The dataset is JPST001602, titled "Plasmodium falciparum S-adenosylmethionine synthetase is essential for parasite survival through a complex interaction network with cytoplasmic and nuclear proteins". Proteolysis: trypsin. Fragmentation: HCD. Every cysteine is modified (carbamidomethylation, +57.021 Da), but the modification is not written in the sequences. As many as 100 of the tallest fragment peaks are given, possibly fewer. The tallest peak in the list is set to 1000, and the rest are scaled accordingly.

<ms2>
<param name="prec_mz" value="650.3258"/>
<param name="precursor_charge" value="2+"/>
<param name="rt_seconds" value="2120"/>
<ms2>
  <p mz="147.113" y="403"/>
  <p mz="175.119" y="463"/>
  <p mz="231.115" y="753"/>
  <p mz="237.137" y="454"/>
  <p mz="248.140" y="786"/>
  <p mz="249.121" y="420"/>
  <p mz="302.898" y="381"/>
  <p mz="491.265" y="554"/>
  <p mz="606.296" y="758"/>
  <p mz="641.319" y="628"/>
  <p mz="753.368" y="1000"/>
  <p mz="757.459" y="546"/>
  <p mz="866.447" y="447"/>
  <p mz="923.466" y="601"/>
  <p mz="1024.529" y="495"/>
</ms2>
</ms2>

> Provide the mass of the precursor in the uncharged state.
1298.637 Da, obtained as 2 × (m/z − 1.00728).

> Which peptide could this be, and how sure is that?
* QFTGLFDCLAK (99%)

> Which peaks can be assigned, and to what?
- 753.368: y6
- 248.140: a2
- 606.296: y5
- 641.319: p-H2O²⁺
- 923.466: y8
- 491.265: y4
- 1024.529: y9
- 866.447: y7
- 147.113: y1

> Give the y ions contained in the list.
y1, y4, y5, y6, y7, y8 and y9.

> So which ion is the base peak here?
m/z 753.368 is due to y6, that is, the last 6 residues (FDCLAK), charge 1+.